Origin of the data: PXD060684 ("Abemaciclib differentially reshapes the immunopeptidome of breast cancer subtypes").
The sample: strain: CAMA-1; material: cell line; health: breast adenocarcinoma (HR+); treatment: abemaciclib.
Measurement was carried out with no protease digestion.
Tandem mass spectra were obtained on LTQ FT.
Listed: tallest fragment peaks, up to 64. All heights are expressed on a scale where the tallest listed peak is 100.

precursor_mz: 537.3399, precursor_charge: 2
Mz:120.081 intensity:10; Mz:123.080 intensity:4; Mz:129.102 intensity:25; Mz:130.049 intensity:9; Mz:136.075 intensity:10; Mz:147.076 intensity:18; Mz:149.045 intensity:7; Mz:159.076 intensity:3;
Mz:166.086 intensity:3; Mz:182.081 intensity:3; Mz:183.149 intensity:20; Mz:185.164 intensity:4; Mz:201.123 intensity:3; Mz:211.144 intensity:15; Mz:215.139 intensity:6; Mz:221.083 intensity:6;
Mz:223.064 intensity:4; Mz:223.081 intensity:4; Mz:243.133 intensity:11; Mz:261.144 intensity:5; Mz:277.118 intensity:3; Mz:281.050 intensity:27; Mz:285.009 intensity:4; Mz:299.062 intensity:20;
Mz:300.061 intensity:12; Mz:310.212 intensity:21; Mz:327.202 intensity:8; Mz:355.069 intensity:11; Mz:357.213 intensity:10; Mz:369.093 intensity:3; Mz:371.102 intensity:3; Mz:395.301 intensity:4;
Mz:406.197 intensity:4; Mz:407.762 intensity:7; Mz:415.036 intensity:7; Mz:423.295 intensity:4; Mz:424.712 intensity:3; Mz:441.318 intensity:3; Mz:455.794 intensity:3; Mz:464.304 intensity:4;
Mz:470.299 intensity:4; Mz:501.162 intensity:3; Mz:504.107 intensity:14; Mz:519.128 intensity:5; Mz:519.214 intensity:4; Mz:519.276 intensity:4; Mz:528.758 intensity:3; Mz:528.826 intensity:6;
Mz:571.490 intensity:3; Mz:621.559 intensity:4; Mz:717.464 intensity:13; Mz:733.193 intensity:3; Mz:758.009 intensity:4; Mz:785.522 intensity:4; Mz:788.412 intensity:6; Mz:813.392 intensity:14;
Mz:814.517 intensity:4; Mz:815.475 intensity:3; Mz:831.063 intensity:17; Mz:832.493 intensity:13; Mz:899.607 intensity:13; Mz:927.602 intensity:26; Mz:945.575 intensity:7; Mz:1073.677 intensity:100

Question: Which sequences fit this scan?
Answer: KIAKYIPIQ (confident)

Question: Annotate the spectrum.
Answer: y1-NH3 = 130.049 | Imm-Y = 136.075 | y1 = 147.076 | y2-NH3 = 243.133 | y3 = 357.213 | b7^2 = 407.762 | b4 = 441.318 | b8-NH3^2 = 455.794 | b8^2 = 464.304 | y4 = 470.299 | parent-NH3^2 = 528.826 | b6 = 717.464 | b7 = 814.517 | y7 = 832.493 | a8 = 899.607 | b8 = 927.602 | y8 = 945.575 | parent = 1073.677